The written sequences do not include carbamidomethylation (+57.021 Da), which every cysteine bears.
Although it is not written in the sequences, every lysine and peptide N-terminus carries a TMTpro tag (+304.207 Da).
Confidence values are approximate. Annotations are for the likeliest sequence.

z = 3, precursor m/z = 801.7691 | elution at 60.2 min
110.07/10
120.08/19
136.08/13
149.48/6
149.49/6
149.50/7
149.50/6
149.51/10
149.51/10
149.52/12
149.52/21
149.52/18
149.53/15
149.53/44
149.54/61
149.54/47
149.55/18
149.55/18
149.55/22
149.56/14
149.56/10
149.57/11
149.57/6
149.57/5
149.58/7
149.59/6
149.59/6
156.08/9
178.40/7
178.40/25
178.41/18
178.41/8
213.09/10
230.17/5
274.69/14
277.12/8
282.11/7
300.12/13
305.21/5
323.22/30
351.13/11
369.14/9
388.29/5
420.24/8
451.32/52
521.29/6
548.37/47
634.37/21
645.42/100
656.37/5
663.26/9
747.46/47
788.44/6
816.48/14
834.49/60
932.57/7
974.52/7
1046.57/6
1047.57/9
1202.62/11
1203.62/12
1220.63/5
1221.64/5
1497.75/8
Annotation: 451.32 = y1 +K, 548.37 = y2 +P, 274.69 = y2(2+), 645.42 = y3 +P, 323.22 = y3(2+), 420.24 = b1 +D, 521.29 = b2 +T, 634.37 = b3 +L, 747.46 = b4 +L, 834.49 = b5 +S, 1046.57 = b7 +PD, 1220.63 = b9 +SS, 816.48 = b5-H2O, 1202.62 = b9-H2O, 213.09 = int PD, 277.12 = int FE, 282.11 = int SPD-H2O, 300.12 = int SPD, 663.26 = int PDSSFE, 120.08 = imm F, 136.08 = imm Y, 305.21 = cleaved tag, 1203.62 = b9-H2O isotope, 1221.64 = b9 isotope
Leading candidate: DTLLSPDSSFEYVPPK
Match confidence: 99%
Close rivals: n/a
PTMs: only the fixed ones | Molecular formula: C98[13C]14H173N19[15N]4O34 | Monoisotopic mass: 2402.2866 Da | Mass error: -0.5 ppm | Cleavages seen: 10 of 15 | Protein match: Chromosome-associated kinesin KIF4A (KIF4A, O95239) | Species: Homo sapiens | Order taken from the database: P6-D7, F10-V13

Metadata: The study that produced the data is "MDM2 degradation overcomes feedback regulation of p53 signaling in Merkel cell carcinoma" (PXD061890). The biological source of the sample is Homo sapiens. The peptides result from digestion with trypsin. Fragmentation by HCD; spectra measured on Orbitrap Fusion Lumos.